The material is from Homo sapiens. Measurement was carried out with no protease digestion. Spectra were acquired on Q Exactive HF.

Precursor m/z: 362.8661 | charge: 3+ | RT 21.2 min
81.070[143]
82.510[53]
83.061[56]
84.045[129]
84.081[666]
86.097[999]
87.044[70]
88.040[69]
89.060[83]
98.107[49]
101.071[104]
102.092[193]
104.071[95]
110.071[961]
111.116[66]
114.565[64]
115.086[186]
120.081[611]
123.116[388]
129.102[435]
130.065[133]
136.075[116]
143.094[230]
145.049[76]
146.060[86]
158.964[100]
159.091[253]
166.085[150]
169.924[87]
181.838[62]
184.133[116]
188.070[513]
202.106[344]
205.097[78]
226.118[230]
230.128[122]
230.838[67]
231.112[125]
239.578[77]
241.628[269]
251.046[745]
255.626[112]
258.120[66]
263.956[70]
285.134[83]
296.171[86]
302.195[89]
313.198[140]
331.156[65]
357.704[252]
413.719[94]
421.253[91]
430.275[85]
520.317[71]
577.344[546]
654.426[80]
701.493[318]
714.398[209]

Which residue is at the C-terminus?
F, phenylalanine.

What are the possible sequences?
PQFHGVRVF 0.99

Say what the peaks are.
mz,ion
166.085,y1
421.253,y3
520.317,y4
577.344,y5
714.398,y6
357.704,y6 2+
226.118,b2
255.626,b4 2+
313.198,internal GVR
84.045,imm Q-NH3
101.071,imm Q
110.071,imm H
120.081,imm F

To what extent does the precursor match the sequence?
Theoretical m/z = 362.8663, thus error = -0.5 ppm.